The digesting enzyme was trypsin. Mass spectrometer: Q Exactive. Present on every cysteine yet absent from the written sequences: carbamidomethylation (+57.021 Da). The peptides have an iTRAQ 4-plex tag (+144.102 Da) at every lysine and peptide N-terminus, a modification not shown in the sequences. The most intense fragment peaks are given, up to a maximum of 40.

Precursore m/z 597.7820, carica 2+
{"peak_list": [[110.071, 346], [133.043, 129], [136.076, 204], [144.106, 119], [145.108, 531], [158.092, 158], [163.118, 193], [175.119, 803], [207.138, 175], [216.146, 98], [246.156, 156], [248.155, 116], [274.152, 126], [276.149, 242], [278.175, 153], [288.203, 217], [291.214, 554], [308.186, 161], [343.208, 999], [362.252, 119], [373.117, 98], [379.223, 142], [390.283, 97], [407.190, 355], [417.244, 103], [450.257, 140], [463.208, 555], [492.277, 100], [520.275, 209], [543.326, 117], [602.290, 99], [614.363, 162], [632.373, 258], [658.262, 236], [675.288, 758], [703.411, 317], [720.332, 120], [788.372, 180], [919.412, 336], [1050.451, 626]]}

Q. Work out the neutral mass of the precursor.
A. Result 1193.549 Da; calc: (m/z − 1.00728) × 2.

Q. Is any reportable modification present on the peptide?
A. No, none to report.

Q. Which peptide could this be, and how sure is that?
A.
  MMIPDCQR (99%)

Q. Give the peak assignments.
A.
* 133.043 = imm. C(cam)
* 145.108 = tag ion
* 158.092 = y(1)-NH3
* 175.119 = y(1)
* 248.155 = a(1)
* 276.149 = b(1)
* 373.117 = int(PDC)
* 407.190 = b(2)
* 463.208 = y(3)
* 492.277 = a(3)
* 520.275 = b(3)
* 658.262 = y(5)-NH3
* 675.288 = y(5)
* 788.372 = y(6)
* 919.412 = y(7)

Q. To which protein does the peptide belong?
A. Tubulin-specific chaperone A (Tbca, P48428), residues 62 to 69.